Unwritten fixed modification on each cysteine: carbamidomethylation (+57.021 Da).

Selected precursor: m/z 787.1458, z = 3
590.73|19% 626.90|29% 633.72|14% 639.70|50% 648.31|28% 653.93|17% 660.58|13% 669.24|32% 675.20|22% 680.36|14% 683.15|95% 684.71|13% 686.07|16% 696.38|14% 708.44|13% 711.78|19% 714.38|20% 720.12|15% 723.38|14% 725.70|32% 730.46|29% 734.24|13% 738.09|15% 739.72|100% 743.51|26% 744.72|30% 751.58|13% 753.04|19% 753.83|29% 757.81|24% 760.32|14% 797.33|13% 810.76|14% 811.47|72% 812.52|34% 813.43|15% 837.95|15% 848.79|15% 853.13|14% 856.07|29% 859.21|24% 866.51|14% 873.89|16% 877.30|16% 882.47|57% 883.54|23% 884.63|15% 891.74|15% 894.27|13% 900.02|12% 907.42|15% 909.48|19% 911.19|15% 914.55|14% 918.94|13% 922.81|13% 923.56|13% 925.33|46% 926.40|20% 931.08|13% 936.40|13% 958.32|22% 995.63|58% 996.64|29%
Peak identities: y7 714.38, y8 811.47, y9 882.47, y10 995.63, y13++ 669.24, y22+++ 725.70, b14++ 683.15, b15++ 739.72, b18++ 859.21, y7-H2O 696.38, y8 M+1 812.52, y9 M+1 883.54, y10 M+1 996.64
Candidates, best first:
- GKGVLKAVGNVNNIIAPAVVKANL, probability 90%
Theoretical neutral mass: 2358.4111 Da
Error: +1.9 ppm
Explained intensity: 39%
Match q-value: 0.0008
Protein match: Enolase 1-1 (eno101, P40370)
Taxon: Schizosaccharomyces pombe
Neutral mass: 2358.416 Da
Residues whose order the peaks leave open: G1-K2, G3-V11, N12-I14, V19-L24

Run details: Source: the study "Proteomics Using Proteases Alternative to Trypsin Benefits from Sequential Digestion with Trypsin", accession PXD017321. organism=Schizosaccharomyces pombe OY26. Sample conditions: strain: oy26; material: whole cell lysate; extract: in-gel digest with AspN. Enzyme: Asp-N. These are CID spectra acquired on LTQ Orbitrap Elite. Fragment m/z values are accurate only to about 0.5.